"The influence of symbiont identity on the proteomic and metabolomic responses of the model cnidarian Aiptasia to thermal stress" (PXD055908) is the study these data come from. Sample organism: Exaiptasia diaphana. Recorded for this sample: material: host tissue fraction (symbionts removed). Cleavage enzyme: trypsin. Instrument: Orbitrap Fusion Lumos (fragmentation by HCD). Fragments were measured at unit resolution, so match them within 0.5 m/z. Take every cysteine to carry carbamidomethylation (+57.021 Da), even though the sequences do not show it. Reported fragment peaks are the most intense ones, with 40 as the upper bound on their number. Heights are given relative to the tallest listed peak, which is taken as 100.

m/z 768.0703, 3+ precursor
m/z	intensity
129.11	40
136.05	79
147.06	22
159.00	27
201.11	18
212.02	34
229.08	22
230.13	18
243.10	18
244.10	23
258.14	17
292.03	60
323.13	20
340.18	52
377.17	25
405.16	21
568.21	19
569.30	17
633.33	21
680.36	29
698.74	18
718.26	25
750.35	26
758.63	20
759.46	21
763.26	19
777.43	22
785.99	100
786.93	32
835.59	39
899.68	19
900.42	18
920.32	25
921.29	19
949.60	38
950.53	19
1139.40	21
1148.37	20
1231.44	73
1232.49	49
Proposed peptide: AGYIVEVPNKPTLSDGTAGGVEK (prob. 0.99)
PTMs: none | Calculated monoisotopic mass: 2301.1852 Da | Error: +1.7 ppm | Matched intensity: 58% | Cleavages seen: 11 of 22 | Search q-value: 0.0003 | Organism: Exaiptasia diaphana | Measured neutral mass: 2301.189 Da
Labelled peaks:
147.06	y1 +K
718.26	y8
920.32	y10 +SD
568.21	y12^2 +TL
1231.44	y13 +P
680.36	y14^2 +K
785.99	y16^2 +PN
835.59	y17^2 +V
900.42	y18^2 +E
949.60	y19^2 +V
292.03	b3 +AGY
405.16	b4 +I
633.33	b6 +VE
258.14	y2-18
377.17	a4
129.11	b2 or y1-18
136.05	Imm-Y
1232.49	y13 13C